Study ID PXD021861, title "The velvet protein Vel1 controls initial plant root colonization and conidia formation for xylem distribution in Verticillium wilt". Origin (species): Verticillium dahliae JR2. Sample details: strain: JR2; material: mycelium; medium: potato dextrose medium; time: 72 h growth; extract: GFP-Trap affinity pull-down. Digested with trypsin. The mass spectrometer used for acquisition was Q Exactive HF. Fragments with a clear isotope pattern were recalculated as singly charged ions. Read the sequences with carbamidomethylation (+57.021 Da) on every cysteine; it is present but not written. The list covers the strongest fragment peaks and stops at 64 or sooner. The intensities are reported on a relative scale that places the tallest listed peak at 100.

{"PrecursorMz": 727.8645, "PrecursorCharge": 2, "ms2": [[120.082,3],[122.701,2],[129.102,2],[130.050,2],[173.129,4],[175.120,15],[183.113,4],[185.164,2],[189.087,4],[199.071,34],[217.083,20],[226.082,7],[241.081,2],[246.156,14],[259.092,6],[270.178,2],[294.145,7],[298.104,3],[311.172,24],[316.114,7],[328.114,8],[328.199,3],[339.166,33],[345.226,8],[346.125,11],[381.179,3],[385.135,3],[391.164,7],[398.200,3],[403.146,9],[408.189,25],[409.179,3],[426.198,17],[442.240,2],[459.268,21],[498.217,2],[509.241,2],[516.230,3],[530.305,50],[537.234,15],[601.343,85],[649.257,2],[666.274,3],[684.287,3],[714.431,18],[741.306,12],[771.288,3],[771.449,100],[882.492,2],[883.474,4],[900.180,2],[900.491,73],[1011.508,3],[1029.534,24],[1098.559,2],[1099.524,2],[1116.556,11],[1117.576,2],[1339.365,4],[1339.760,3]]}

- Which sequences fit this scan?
  [Gln->pyro-Glu]-QNLSEEGLAANVAR
Posterior probability: 99%

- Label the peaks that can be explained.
  - 175.120: y1
- 189.087: int. SE-CO
- 199.071: int. SE-H2O
- 217.083: int. SE
- 226.082: b2
- 241.081: int. EE-H2O
- 246.156: y2
- 259.092: int. EE
- 298.104: int. EEG-H2O
- 311.172: a3
- 316.114: int. EEG
- 328.114: int. SEE-H2O
- 328.199: y3-NH3
- 339.166: b3
- 345.226: y3
- 346.125: int. SEE
- 403.146: int. SEEG
- 408.189: b4-H2O
- 426.198: b4
- 442.240: y4-NH3
- 459.268: y4
- 530.305: y5
- 537.234: b5-H2O
- 601.343: y6
- 666.274: b6-H2O
- 684.287: b6
- 714.431: y7
- 741.306: b7
- 771.449: y8
- 900.491: y9
- 1029.534: y10
- 1098.559: y11-H2O
- 1116.556: y11

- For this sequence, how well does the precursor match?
  The theoretical value, m/z 727.8653, yields a relative error of -1.1 ppm.

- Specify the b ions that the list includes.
  b2, b3, b4, b6 and b7.